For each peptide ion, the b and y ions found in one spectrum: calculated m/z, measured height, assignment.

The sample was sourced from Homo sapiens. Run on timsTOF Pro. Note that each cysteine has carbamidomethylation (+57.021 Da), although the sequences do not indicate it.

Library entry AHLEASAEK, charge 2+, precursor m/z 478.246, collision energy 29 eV
209.103, 0.722 = b(2); 322.187, 0.793 = b(3); 347.193, 0.413 = y(3); 434.225, 0.563 = y(4); 451.230, 0.587 = b(4); 522.267, 1.000 = b(5); 609.299, 0.548 = b(6); 634.304, 0.468 = y(6);
747.388, 0.905 = y(7); 809.379, 0.984 = b(8); 884.447, 0.556 = y(8)

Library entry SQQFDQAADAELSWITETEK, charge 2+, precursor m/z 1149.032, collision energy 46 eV
491.225, 0.478 = b(4); 506.246, 0.609 = y(4); 607.293, 0.446 = y(5); 720.377, 0.859 = y(6); 734.310, 0.989 = b(6); 805.348, 0.543 = b(7); 876.385, 0.837 = b(8); 906.457, 0.576 = y(7);
1062.449, 1.000 = b(10); 1563.754, 0.870 = y(14)

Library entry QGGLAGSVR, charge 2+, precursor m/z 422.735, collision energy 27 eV
361.219, 0.530 = y(3); 418.241, 0.614 = y(4); 484.251, 0.479 = b(6); 489.278, 1.000 = y(5); 602.362, 0.178 = y(6); 659.383, 0.818 = y(7); 716.405, 0.525 = y(8)

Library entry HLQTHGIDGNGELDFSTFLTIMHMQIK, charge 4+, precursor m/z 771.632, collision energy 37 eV
337.672, 0.580 = b(6)++; 451.728, 0.613 = b(8)++; 480.257, 0.288 = b(4); 501.267, 0.571 = y(8)++; 519.296, 0.425 = y(4); 537.260, 0.731 = b(10)++; 557.809, 0.490 = y(9)++; 565.771, 0.514 = b(11)++;
617.315, 0.226 = b(5); 630.292, 0.552 = b(12)++; 656.355, 0.297 = y(5); 674.337, 0.151 = b(6); 686.834, 0.344 = b(13)++; 744.347, 1.000 = b(14)++; 787.395, 0.260 = y(6); 787.421, 0.292 = b(7);
798.917, 0.208 = y(13)++; 856.431, 0.448 = y(14)++; 861.398, 0.325 = b(16)++; 900.479, 0.562 = y(7); 902.448, 0.302 = b(8); 911.921, 0.481 = b(17)++; 959.469, 0.212 = b(9); 977.494, 0.462 = y(16)++;
985.456, 0.392 = b(18)++; 1001.527, 0.406 = y(8); 1092.521, 0.509 = b(20)++; 1114.611, 0.472 = y(9); 1259.576, 0.396 = b(12); 1372.660, 0.165 = b(13); 1449.759, 0.278 = y(12)

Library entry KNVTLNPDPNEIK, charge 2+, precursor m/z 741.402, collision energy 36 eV
556.345, 0.404 = b(5); 600.335, 1.000 = y(5); 812.415, 0.550 = y(7); 882.468, 0.707 = b(8); 1039.542, 0.899 = y(9)

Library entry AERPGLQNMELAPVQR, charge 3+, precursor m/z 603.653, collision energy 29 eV
250.153, 0.715 = y(4)++; 303.178, 0.338 = y(2); 357.188, 0.302 = b(3); 376.706, 0.171 = b(7)++; 402.246, 0.185 = y(3); 433.728, 1.000 = b(8)++; 499.248, 0.530 = b(9)++; 499.299, 0.676 = y(4);
511.262, 0.132 = b(5); 563.769, 0.256 = b(10)++; 570.336, 0.662 = y(5); 620.311, 0.391 = b(11)++; 624.346, 0.292 = b(6); 683.420, 0.583 = y(6); 726.885, 0.334 = y(13)++; 752.405, 0.377 = b(7);
812.462, 0.224 = y(7); 866.448, 0.694 = b(8); 943.503, 0.078 = y(8); 997.488, 0.324 = b(9); 1057.546, 0.210 = y(9); 1126.531, 0.327 = b(10)

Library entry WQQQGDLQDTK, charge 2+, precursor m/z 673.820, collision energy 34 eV
604.330, 0.639 = y(5); 719.357, 0.597 = y(6); 776.378, 0.706 = y(7); 904.437, 1.000 = y(8); 1032.496, 0.529 = y(9)

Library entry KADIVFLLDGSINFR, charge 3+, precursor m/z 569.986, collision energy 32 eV
315.166, 0.171 = b(3); 428.250, 0.214 = b(4); 436.230, 0.207 = y(3); 461.243, 0.119 = y(8)++; 527.319, 0.547 = b(5); 549.314, 0.208 = y(4); 636.346, 0.406 = y(5); 674.387, 0.251 = b(6);
693.368, 0.449 = y(6); 787.471, 0.264 = b(7); 808.395, 1.000 = y(7); 900.555, 0.099 = b(8); 921.479, 0.331 = y(8); 1034.563, 0.113 = y(9); 1159.636, 0.069 = b(11); 1181.631, 0.068 = y(10)

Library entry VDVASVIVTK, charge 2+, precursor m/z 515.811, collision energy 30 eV
215.103, 0.302 = b(2); 347.229, 0.498 = y(3); 385.208, 0.222 = b(4); 460.313, 0.338 = y(4); 472.240, 0.413 = b(5); 559.381, 0.160 = y(5); 571.309, 0.400 = b(6); 646.413, 0.556 = y(6);
717.451, 0.440 = y(7); 816.519, 1.000 = y(8); 931.546, 0.258 = y(9)

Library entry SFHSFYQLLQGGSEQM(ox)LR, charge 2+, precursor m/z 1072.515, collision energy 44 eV
372.167, 0.735 = b(3); 459.199, 0.641 = b(4); 606.267, 0.504 = b(5); 769.330, 0.427 = b(6); 779.372, 0.564 = y(6); 836.393, 0.077 = y(7); 893.415, 0.239 = y(8); 897.389, 0.385 = b(7);
1010.473, 0.461 = b(8); 1021.473, 0.273 = y(9); 1123.557, 1.000 = b(9); 1134.557, 0.539 = y(10); 1308.637, 0.333 = b(11); 1375.700, 0.427 = y(12); 1538.763, 0.573 = y(13)

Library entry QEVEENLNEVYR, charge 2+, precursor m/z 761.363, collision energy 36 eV
258.108, 0.414 = b(2); 338.182, 1.000 = y(2); 357.177, 0.465 = b(3); 437.251, 0.273 = y(3); 486.219, 0.559 = b(4); 566.293, 0.633 = y(4); 615.262, 0.191 = b(5); 680.336, 0.453 = y(5);
729.305, 0.246 = b(6); 793.420, 0.676 = y(6); 842.389, 0.273 = b(7); 907.463, 0.457 = y(7); 1036.506, 0.355 = y(8); 1165.548, 0.594 = y(9); 1264.617, 0.527 = y(10); 1393.659, 0.156 = y(11)

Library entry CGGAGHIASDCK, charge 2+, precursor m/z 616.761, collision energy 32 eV
275.081, 0.400 = b(3); 307.143, 0.823 = y(2); 422.170, 0.366 = y(3); 509.202, 0.154 = y(4); 540.198, 0.417 = b(6); 580.240, 1.000 = y(5); 653.282, 0.240 = b(7); 693.324, 0.286 = y(6);
724.320, 0.269 = b(8); 830.383, 0.469 = y(7); 887.404, 0.434 = y(8); 926.378, 0.069 = b(10); 1015.463, 0.274 = y(10); 1072.484, 0.566 = y(11); 1086.409, 0.400 = b(11)